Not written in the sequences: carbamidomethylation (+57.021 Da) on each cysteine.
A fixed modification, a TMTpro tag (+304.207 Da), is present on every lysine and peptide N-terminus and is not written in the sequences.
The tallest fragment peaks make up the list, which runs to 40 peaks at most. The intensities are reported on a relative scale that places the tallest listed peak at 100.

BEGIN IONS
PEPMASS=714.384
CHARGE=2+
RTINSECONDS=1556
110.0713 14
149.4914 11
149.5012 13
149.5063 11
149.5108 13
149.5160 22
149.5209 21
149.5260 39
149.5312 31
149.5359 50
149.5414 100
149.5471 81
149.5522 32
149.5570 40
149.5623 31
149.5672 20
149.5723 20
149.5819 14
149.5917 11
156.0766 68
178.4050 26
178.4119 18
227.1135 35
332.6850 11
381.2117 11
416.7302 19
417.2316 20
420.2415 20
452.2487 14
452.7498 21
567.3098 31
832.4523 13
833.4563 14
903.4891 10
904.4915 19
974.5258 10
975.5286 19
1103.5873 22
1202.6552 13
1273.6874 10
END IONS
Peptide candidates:
1. DFPPAAAQVAH (confidence 99%)
Modified residues: only the fixed ones
Molecular formula: C59[13C]7H99N15[15N]2O18
Theoretical neutral mass: 1426.7530 Da
Protein match: Death-associated protein 1 (DAP, P51397)
Organism: Homo sapiens
Observed mass: 1426.753 Da
Order taken from the database: P3-A5, Q8-V9
Peak assignments:
* 156.0766 = y(1)
* 227.1135 = y(2)
* 420.2415 = b(1)
* 567.3098 = b(2)
* 832.4523 = b(5)
* 903.4891 = b(6)
* 974.5258 = b(7)
* 110.0713 = imm. H
* 833.4563 = b(5) M+1

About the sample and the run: The sample analysed here came from Homo sapiens. Sample conditions: strain: HCT116; material: cell lysate; extract: soluble fraction after 48-58 °C heat gradient; multiplexed treatments: water control, O-acetyl-ADP-ribose, ADP-ribose, nicotinamide, NAD, AMP (1 mM each). Protease used: trypsin. Acquisition details: instrument Orbitrap Fusion Lumos, fragmentation HCD.